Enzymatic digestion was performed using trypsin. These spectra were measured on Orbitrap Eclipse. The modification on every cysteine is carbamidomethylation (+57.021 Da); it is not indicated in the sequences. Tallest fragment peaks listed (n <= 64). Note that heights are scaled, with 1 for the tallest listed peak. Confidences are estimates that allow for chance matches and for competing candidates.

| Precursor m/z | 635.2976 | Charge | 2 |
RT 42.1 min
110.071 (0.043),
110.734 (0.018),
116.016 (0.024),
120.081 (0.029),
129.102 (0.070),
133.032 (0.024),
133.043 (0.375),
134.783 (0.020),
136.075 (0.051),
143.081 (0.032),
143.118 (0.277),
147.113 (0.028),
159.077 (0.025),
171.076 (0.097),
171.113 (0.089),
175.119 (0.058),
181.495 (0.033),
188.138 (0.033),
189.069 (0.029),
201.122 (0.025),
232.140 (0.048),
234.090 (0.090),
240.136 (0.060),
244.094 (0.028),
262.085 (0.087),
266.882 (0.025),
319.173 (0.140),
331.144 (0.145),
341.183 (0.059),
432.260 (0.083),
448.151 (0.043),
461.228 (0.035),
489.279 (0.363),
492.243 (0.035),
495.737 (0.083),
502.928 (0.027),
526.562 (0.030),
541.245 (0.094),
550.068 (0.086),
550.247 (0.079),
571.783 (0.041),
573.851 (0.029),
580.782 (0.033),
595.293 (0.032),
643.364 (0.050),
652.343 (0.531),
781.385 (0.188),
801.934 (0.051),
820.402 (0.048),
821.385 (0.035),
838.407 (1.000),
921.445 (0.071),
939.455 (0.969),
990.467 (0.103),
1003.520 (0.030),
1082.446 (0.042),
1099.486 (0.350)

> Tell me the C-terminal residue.
Arginine, written R.

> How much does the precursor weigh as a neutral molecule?
Take the m/z, subtract 1.00728, multiply what remains by 2, and you get 1268.581 Da.

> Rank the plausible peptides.
GLCTGEYGLSGR
Conf.: almost certain
Also possible: -

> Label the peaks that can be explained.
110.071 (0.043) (?),
110.734 (0.018) (?),
116.016 (0.024) (?),
120.081 (0.029) (?),
129.102 (0.070) (?),
133.032 (0.024) (?),
133.043 (0.375) (immonium C(cam)),
134.783 (0.020) (?),
136.075 (0.051) (immonium Y),
143.081 (0.032) (?),
143.118 (0.277) (a2),
147.113 (0.028) (?),
159.077 (0.025) (internal-TG),
171.076 (0.097) (?),
171.113 (0.089) (b2),
175.119 (0.058) (y1),
181.495 (0.033) (?),
188.138 (0.033) (?),
189.069 (0.029) (?),
201.122 (0.025) (internal-LS),
232.140 (0.048) (y2),
234.090 (0.090) (internal-CT-28),
240.136 (0.060) (?),
244.094 (0.028) (?),
262.085 (0.087) (internal-CT),
266.882 (0.025) (?),
319.173 (0.140) (y3),
331.144 (0.145) (b3),
341.183 (0.059) (?),
432.260 (0.083) (y4),
448.151 (0.043) (internal-CTGE),
461.228 (0.035) (y9-18^2+),
489.279 (0.363) (y5),
492.243 (0.035) (?),
495.737 (0.083) (?),
502.928 (0.027) (?),
526.562 (0.030) (?),
541.245 (0.094) (y10-18^2+),
550.068 (0.086) (?),
550.247 (0.079) (y10^2+),
571.783 (0.041) (?),
573.851 (0.029) (?),
580.782 (0.033) (?),
595.293 (0.032) (?),
643.364 (0.050) (?),
652.343 (0.531) (y6),
781.385 (0.188) (y7),
801.934 (0.051) (?),
820.402 (0.048) (y8-18),
821.385 (0.035) (y8-17),
838.407 (1.000) (y8),
921.445 (0.071) (y9-18),
939.455 (0.969) (y9),
990.467 (0.103) (?),
1003.520 (0.030) (?),
1082.446 (0.042) (?),
1099.486 (0.350) (y10)

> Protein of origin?
peptidylprolyl isomerase (TGME49_229940, A0A125YII8), residues 38 to 49.

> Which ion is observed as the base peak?
m/z 838.407 = y8; the last 8 residues (GEYGLSGR), charge 1+.

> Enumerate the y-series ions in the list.
y1, y2, y3, y4, y5, y6, y7, y8, y9 and y10.